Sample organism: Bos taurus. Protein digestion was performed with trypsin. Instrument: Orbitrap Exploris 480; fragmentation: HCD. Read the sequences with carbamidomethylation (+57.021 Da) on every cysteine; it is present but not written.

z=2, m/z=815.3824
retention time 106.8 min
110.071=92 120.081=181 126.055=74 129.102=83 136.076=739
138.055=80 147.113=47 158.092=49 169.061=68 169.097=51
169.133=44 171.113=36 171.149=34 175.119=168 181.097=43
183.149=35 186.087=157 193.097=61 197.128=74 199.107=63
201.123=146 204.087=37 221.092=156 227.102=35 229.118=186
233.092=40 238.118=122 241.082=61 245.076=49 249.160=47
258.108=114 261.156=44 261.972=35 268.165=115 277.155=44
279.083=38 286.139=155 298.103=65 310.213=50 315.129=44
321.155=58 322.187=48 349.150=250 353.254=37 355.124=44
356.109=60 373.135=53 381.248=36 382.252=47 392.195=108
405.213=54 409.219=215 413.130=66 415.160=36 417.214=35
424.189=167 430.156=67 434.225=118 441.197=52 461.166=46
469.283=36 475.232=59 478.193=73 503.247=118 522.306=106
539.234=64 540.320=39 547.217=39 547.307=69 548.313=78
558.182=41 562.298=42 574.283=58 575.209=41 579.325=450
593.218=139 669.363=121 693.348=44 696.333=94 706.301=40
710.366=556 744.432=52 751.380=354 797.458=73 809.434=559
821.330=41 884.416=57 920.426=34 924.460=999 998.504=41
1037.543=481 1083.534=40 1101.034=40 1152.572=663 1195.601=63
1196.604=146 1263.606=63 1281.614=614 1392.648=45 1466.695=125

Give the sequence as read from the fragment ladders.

From precursor m/z 815.3824 and charge 2+, the neutral mass comes to 1628.750 Da.

y ions read from the C-terminal end; the starting point is water plus a proton (19.018):
y1 175.119: +156.101 = R
y2 322.187: +147.068 = F
y3 409.219: +87.032 = S
y4 522.306: +113.087 = L/I
y5 579.325: +57.019 = G
y6 710.366: +131.041 = M
y7 809.434: +99.068 = V
y8 924.460: +115.026 = D
y9 1037.543: +113.083 = L/I
y10 1152.572: +115.029 = D
y11 1281.614: +129.042 = E
y13 1466.695: +185.081 = a gap that could be A + N, or G + Q
From: last y ion; to: whole peptide (MH+); difference: 163.06 = Y

Take a proton (1.007) as the start and read the b series from the N-terminus:
b2 221.092: +220.085 = a gap that could be G + Y
b3 349.150: +128.058 = Q
b4 478.193: +129.043 = E
b5 593.218: +115.025 = D
b6 706.301: +113.083 = L/I
b7 821.330: +115.029 = D

Joining the ladders at b 221.092 and y 1466.695: 57.02 = G

The peptide assignment is YGQEDIDVMGLSFR, for which the calculated mass is 1628.750 Da. The steps do not tell L from I, so the letters chosen there are not shown by the ladders.

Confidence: 99%
Peaks accounted for:
120.081  Imm-F
136.076  Imm-Y
158.092  y1-NH3
171.113  internal GL
175.119  y1
186.087  internal GQ
193.097  a2
201.123  internal LS
221.092  b2
229.118  internal DI
245.076  internal ED
258.108  internal QE
315.129  internal GQE
321.155  a3
322.187  y2
349.150  b3
355.124  internal QED-H2O
373.135  internal QED
392.195  y3-NH3
405.213  internal GLSF
409.219  y3
430.156  internal GQED
461.166  b4-NH3
478.193  b4
522.306  y4
562.298  y5-NH3
575.209  b5-H2O
579.325  y5
593.218  b5
696.333  y12-H2O²⁺
706.301  b6
710.366  y6
809.434  y7
821.330  b7
924.460  y8
1037.543  y9
1152.572  y10
1263.606  y11-H2O
1281.614  y11
1392.648  y12-NH3
1466.695  y13